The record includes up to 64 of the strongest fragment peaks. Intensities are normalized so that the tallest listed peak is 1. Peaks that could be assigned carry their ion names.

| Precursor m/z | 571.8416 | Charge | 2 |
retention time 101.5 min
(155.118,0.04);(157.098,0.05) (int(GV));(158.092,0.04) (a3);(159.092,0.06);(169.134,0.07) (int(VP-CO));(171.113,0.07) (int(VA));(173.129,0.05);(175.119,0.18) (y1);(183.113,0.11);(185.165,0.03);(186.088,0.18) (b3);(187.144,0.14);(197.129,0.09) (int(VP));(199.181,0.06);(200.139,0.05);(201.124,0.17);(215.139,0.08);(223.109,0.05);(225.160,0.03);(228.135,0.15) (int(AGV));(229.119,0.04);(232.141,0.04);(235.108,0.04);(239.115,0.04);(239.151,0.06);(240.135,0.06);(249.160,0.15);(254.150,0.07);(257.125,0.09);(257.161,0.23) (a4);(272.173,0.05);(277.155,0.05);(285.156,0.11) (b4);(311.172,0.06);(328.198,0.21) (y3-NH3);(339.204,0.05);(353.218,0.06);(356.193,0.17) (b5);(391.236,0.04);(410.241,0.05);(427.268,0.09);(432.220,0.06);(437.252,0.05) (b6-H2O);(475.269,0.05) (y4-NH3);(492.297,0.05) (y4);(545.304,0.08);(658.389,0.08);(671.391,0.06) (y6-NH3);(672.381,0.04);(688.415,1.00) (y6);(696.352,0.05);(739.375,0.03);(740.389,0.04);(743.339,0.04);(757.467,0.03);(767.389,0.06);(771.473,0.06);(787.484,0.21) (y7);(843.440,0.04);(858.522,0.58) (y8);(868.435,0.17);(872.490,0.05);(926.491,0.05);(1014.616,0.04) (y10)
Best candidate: GAGVAVPVFGLR (prob. 99%)
Cleavages seen: 7 of 11
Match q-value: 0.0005
Precursor neutral mass: 1141.669 Da
Order not fixed by the main ion series: G1-A2, P7-V8, F9-L11

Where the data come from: Proteins were cut into peptides with trypsin. The mass spectrometer used for acquisition was Q Exactive.